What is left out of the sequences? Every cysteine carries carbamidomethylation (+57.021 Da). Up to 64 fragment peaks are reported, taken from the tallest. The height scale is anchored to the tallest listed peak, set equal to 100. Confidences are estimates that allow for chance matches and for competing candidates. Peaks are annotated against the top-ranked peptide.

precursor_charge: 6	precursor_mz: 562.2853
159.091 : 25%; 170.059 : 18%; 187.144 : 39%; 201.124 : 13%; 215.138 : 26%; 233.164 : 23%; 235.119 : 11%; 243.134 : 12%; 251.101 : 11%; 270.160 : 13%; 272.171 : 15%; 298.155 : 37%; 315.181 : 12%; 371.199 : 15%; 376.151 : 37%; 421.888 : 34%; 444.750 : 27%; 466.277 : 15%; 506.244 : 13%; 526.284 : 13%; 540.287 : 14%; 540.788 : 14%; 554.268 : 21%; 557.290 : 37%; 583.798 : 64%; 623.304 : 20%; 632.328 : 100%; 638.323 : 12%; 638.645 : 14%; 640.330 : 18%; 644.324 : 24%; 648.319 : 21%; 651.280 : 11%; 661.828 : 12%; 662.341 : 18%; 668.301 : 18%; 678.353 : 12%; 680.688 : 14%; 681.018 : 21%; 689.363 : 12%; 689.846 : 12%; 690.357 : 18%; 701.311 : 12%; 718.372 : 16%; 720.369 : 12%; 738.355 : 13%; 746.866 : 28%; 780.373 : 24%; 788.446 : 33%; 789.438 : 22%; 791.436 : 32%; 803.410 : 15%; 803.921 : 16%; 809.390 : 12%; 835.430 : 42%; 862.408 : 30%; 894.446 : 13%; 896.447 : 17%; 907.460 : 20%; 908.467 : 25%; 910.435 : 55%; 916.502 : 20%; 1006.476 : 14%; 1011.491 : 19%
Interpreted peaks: 371.199 = y3; 896.447 = y7; 661.828 = y11²⁺; 718.372 = y12²⁺; 835.430 = y14²⁺; 557.290 = y14³⁺; 680.688 = y18³⁺; 466.277 = b4; 678.353 = b6; 791.436 = b7; 444.750 = b8²⁺; 526.284 = b9²⁺; 583.798 = b10²⁺; 376.151 = PYD internal; 701.311 = PDLPYD internal; 681.018 = y18³⁺ iso1
First choice: KHSLPDLPYDYGALEPHINAQIM[Oxidation]QLHHSK - strong, 90%
Formula: C151H230N42O44S | Monoisotopic mass: 3367.6772 Da | Intensity explained: 27% | Bonds covered: 12 of 28 | Protein: Superoxide dismutase [Mn], mitochondrial (SOD2, P04179) | Taxon: Homo sapiens

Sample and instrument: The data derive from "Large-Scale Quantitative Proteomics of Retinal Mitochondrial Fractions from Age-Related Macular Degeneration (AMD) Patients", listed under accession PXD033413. Material from Homo sapiens was analysed. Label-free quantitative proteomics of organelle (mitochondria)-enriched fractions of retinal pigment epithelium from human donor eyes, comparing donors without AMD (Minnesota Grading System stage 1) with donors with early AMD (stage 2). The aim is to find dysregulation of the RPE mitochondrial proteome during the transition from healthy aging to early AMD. Conditions of this sample: material: retinal pigment epithelium, organelle-enriched fraction; clinical group: no AMD (Minnesota Grading System stage 1). Proteolysis was carried out with trypsin. Recorded on Orbitrap Fusion Lumos.